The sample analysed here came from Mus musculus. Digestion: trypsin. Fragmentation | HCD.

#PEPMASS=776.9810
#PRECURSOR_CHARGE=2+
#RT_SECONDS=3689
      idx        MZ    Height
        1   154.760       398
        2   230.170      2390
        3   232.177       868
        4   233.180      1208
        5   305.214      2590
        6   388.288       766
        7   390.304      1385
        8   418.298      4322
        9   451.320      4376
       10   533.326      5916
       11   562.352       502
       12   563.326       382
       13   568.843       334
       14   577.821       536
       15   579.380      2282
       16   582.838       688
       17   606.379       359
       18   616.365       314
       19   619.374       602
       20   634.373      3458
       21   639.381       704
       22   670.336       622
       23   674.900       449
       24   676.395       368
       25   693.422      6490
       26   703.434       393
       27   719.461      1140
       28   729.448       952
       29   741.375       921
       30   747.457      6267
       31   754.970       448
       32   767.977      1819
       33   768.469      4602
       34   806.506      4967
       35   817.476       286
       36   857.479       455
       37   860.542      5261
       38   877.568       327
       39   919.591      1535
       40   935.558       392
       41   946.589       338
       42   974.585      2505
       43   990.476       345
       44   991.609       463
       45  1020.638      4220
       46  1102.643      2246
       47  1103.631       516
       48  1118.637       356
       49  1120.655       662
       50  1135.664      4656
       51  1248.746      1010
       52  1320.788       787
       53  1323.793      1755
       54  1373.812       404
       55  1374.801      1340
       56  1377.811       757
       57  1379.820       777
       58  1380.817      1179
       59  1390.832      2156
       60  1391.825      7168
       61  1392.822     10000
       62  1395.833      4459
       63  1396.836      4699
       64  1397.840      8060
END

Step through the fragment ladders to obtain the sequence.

A precursor at m/z 776.9810 with charge 2+ means a neutral mass of 1551.947 Da.

y ladder, read from the C-terminal end, beginning with water plus a proton (19.018):
y1 451.320: +432.302 = K(+304.21)
y2 579.380: +128.060 = Q
y3 693.422: +114.042 = N
y4 806.506: +113.084 = L/I
y5 919.591: +113.085 = L/I
y6 1020.638: +101.047 = T
y7 1135.664: +115.026 = D
From the last y ion up to MH+: 417.29 = L/I with the terminal +304.21

Starting from a proton (1.007), the b series reads from the N-terminus:
b1 418.298: +417.291 = L/I with the terminal +304.21
b2 533.326: +115.028 = D
b3 634.373: +101.047 = T
b4 747.457: +113.084 = L/I
b5 860.542: +113.085 = L/I
b6 974.585: +114.043 = N
b7 1102.643: +128.058 = Q
From the last b ion up to MH+ less water: 432.30 = K(+304.21)

Peptide: (+304.21)-IDTIINQK(+304.21) | calculated mass: 1551.948 Da. The mass differences alone cannot distinguish L from I.

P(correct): 0.85
Next best: (+304.21)-IDTILNQK(+304.21)	0.10
Interpreted peaks for the leading candidate: 305.214 tag ion, 390.304 a1, 418.298 b1, 451.320 y1, 533.326 b2, 562.352 y2-17, 579.380 y2, 606.379 a3, 616.365 b3-18, 634.373 b3, 676.395 y3-17, 693.422 y3, 719.461 a4, 729.448 b4-18, 747.457 b4, 767.977 parent-18(2+), 768.469 parent-17(2+), 806.506 y4, 860.542 b5, 919.591 y5, 946.589 a6, 974.585 b6, 1020.638 y6, 1102.643 b7, 1118.637 y7-17, 1135.664 y7